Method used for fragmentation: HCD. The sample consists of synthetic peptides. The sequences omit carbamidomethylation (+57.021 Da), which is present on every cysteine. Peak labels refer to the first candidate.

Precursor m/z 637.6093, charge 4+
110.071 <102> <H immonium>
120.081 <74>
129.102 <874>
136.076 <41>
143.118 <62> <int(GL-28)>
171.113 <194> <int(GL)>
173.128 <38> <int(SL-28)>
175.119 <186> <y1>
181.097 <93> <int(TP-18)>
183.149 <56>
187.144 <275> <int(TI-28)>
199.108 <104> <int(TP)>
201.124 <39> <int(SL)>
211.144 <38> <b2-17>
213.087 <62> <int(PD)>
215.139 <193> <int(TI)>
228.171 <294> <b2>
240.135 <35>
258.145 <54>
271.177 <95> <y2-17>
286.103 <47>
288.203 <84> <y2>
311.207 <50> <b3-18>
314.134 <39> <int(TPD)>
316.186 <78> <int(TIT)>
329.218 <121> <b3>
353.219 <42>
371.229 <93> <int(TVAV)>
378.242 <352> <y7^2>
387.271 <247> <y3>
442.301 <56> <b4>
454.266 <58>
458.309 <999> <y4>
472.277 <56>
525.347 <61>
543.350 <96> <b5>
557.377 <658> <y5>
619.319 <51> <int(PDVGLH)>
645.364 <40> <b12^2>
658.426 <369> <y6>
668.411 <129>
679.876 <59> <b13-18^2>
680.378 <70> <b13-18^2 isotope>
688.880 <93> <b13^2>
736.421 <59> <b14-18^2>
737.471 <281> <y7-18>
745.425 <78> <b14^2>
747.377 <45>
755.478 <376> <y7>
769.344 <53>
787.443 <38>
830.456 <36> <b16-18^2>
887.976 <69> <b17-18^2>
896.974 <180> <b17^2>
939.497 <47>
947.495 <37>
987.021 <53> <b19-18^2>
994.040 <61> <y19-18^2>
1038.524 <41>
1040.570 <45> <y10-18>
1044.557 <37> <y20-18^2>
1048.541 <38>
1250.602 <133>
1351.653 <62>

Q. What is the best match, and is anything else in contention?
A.
1) VKTITPDVGLHQSLTSDPTVAVLR, 0.99

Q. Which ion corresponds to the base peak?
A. m/z 458.309 = y4; the last 4 residues (AVLR), charge 1+.

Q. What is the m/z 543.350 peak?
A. You are looking at b5 at m/z 543.350, which corresponds to the first 5 residues (VKTIT), charge 1+.